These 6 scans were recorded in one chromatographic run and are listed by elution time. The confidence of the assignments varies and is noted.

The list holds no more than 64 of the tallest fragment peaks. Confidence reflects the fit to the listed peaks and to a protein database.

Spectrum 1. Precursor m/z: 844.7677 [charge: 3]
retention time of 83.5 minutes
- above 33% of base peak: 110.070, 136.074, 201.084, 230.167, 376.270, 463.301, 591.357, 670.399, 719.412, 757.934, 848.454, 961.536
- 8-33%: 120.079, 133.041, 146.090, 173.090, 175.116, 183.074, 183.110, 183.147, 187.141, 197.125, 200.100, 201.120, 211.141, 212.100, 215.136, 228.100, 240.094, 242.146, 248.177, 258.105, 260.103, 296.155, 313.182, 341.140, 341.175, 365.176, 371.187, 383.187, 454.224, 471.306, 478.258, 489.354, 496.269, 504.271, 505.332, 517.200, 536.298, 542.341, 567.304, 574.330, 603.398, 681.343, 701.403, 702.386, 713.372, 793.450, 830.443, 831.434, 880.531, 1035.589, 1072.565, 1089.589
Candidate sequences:
  EALSLAQMQEQTLQLEQQSK(tmt) (confidence 90%)
Protein: ATPase family AAA domain-containing protein 3A (Atad3a, Q925I1)
Location: 72-91
Taxon: Mus musculus
Peak assignments: 376.270 y1 | 463.301 y2 | 591.357 y3 | 719.412 y4 | 848.454 y5 | 961.536 y6 | 1089.589 y7 | 201.084 b2 | 713.372 b7 | 574.330 y3-17 | 701.403 y4-18 | 702.386 y4-17 | 830.443 y5-18 | 831.434 y5-17 | 1072.565 y7-17 | 536.298 y7-18^2 | 183.074 b2-18 | 296.155 b3-18 | 383.187 b4-18 | 496.269 b5-18 | 567.304 b6-18 | 173.090 a2 | 183.110 internal LS-18 | 187.141 internal TL-28 | 197.125 internal TL-18 | 200.100 internal AQ | 201.120 internal LS | 215.136 internal TL | 240.094 internal QE-18 | 242.146 internal LQ | 258.105 internal QE | 260.103 internal QM | 313.182 internal LAQ | 371.187 internal QLE | 517.200 internal QMQE | 230.167 tag ion

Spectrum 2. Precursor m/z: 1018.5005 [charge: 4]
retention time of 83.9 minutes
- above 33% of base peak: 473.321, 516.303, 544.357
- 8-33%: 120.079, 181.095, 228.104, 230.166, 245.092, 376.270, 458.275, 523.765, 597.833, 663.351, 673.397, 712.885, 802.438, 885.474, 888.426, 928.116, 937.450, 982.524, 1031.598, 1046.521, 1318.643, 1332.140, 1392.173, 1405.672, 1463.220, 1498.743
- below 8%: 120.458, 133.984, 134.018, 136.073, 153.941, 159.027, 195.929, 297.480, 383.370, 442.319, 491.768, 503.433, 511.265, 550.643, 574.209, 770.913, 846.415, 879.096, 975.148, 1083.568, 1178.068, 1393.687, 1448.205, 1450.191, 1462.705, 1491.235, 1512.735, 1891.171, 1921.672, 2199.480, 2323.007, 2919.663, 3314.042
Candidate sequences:
  (tmt)-IDK(tmt)TDYMVGSYGPRAEEYEFLTPM(ox)EEAPK(tmt) via the M+1 peak (confidence 95%)
Protein: Rho GDP-dissociation inhibitor 1 (Arhgdia, Q99PT1)
Location: 139-167
Taxon: Mus musculus
Peak assignments: 376.270 y1 | 473.321 y2 | 544.357 y3 | 673.397 y4 | 802.438 y5 | 1046.521 y7 | 523.765 y7^2 | 458.275 b2 | 1031.598 b5 | 516.303 b5^2 | 597.833 b6^2 | 663.351 b7^2 | 712.885 b8^2 | 1332.140 b19^2 | 888.426 b19^3 | 1405.672 b20^2 | 937.450 b20^3 | 975.148 b21^3 | 1512.735 b22^2 | 885.474 y6-64 | 982.524 y7-64 | 491.768 y7-64^2 | 1083.568 y8-64 | 245.092 internal PM(ox) | 574.209 internal PM(ox)EEA | 120.079 imm(F) | 136.073 imm(Y) | 230.166 tag ion

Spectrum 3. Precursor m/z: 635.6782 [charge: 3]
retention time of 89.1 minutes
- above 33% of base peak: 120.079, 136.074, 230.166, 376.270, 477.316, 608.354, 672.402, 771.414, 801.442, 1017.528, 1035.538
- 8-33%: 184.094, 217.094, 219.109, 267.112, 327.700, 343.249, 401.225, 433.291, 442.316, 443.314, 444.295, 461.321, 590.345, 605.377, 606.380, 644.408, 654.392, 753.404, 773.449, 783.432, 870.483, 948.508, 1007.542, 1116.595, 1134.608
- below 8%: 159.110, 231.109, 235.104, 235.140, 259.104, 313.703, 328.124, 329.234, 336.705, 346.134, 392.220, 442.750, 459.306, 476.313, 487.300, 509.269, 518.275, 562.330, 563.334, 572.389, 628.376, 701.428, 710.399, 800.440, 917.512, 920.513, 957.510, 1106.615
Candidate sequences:
  (tmt)-LTK(succ)EFSVYMTK(tmt) (confidence 90%)
Protein: Aspartate aminotransferase, mitochondrial (Got2, P05202)
Location: 394-404
Taxon: Mus musculus
Peak assignments: 376.270 y1 | 477.316 y2 | 608.354 y3 | 771.414 y4 | 870.483 y5 | 957.510 y6 | 343.249 b1 | 444.295 b2 | 672.402 b3 | 336.705 b3^2 | 801.442 b4 | 401.225 b4^2 | 948.508 b5 | 1035.538 b6 | 518.275 b6^2 | 1134.608 b7 | 459.306 y2-18 | 590.345 y3-18 | 753.404 y4-18 | 654.392 b3-18 | 327.700 b3-18^2 | 783.432 b4-18 | 392.220 b4-18^2 | 1017.528 b6-18 | 509.269 b6-18^2 | 1116.595 b7-18 | 644.408 a3 | 773.449 a4 | 920.513 a5 | 1007.542 a6 | 1106.615 a7 | 217.094 internal FS-18 | 235.104 internal FS | 120.079 imm(F) | 136.074 imm(Y) | 230.166 tag ion

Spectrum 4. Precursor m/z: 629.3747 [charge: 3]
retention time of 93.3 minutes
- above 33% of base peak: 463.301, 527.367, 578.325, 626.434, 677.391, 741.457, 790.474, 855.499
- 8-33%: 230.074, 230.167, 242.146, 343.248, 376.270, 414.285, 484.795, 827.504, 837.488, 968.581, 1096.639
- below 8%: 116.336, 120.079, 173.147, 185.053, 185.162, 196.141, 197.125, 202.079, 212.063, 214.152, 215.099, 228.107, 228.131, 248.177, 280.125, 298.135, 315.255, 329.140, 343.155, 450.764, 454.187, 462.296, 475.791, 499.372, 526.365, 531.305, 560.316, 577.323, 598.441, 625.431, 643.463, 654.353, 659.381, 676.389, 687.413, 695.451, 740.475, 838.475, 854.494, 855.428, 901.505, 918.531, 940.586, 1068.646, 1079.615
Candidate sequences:
  (tmt)-LALVN(deam)NLQIVDSK(tmt) (confidence 80%)
  (tmt)-LALVNN(deam)LQIVDSK(tmt) (confidence 20%)
Positional isomers that this scan does not fully resolve.
Protein: RAB11-binding protein RELCH (Relch, Q148V7)
Location: 1093-1105
Taxon: Mus musculus
Peak assignments (best match): 376.270 y1 | 463.301 y2 | 578.325 y3 | 677.391 y4 | 790.474 y5 | 918.531 y6 | 343.248 b1 | 414.285 b2 | 527.367 b3 | 626.434 b4 | 741.457 b5 | 855.499 b6 | 968.581 b7 | 1096.639 b8 | 560.316 y3-18 | 659.381 y4-18 | 901.505 y6-17 | 450.764 y6-18^2 | 837.488 b6-18 | 838.475 b6-17 | 1079.615 b8-17 | 315.255 a1 | 499.372 a3 | 598.441 a4 | 827.504 a6 | 940.586 a7 | 1068.646 a8 | 202.079 internal N(deam)N-28 | 214.152 internal LQ-28 | 215.099 internal VN(deam) | 228.131 internal NL | 230.074 internal N(deam)N | 242.146 internal LQ | 329.140 internal VN(deam)N | 343.155 internal N(deam)NL | 230.167 tag ion

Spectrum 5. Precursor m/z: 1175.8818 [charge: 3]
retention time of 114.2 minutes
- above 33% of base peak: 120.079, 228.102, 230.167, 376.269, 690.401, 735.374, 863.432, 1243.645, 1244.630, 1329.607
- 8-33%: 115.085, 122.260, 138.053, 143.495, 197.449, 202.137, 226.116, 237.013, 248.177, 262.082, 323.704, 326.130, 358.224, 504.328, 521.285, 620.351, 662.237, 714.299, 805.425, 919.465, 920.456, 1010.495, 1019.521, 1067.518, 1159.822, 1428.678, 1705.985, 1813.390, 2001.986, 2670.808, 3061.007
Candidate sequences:
  (tmt)-QYVDQFGFDVVTC(cam)C(cam)GYLPQVN(deam)DWQK(tmt) (confidence 95%)
Protein: Ketosamine-3-kinase (Fn3krp, Q8K274)
Location: 138-162
Taxon: Mus musculus
Peak assignments: 376.269 y1 | 504.328 y2 | 690.401 y3 | 805.425 y4 | 920.456 y5 | 1019.521 y6 | 1244.630 y8 | 358.224 b1 | 521.285 b2 | 620.351 b3 | 735.374 b4 | 863.432 b5 | 1010.495 b6 | 1067.518 b7 | 1329.607 b9 | 1428.678 b10 | 226.116 internal PQ | 262.082 internal TC(cam) | 120.079 imm(F) | 230.167 tag ion

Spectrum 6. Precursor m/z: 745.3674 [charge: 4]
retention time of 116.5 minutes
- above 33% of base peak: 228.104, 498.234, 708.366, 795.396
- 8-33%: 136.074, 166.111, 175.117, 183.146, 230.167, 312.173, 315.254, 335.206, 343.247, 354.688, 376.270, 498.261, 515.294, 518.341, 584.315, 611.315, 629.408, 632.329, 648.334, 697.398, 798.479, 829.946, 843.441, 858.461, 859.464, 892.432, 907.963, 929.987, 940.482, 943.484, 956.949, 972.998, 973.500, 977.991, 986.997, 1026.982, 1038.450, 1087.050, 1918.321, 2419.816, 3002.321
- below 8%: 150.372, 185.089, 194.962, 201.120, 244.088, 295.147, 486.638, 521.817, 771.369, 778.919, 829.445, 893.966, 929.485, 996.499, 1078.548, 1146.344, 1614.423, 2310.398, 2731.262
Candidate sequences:
  (tmt)-LGDS(ph)LQDLYRALEEASLSPLGEHR (confidence 98%)
Protein: Connector enhancer of kinase suppressor of ras 2 (Cnksr2, Q80YA9)
Location: 903-926
Taxon: Mus musculus
Peak assignments: 175.117 y1 | 312.173 y2 | 498.234 y4 | 611.315 y5 | 708.366 y6 | 354.688 y6^2 | 795.396 y7 | 498.261 y9^2 | 343.247 b1 | 515.294 b3 | 1038.450 b7 | 771.369 b11^2 | 892.432 b13^2 | 956.949 b14^2 | 295.147 y2-17 | 584.315 b4-98 | 697.398 b5-98 | 940.482 b7-98 | 778.919 b12-98^2 | 843.441 b13-98^2 | 907.963 b14-98^2 | 943.484 b15-98^2 | 986.997 b16-98^2 | 1026.982 b16-18^2 | 1087.050 b18-98^2 | 315.254 a1 | 185.089 internal SP | 201.120 internal SL | 244.088 internal QD | 136.074 imm(Y) | 230.167 tag ion

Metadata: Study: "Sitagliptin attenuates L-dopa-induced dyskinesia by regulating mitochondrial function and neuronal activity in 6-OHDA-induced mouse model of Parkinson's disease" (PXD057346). Material from Mus musculus was analysed. Sample details: run type: fraction series; material: striatum; mixed conditions: vehicle + L-dopa and sitagliptin + L-dopa; fraction: fraction 09. Proteins were proteolysed with trypsin. Measured on Orbitrap Exploris 240 (HCD).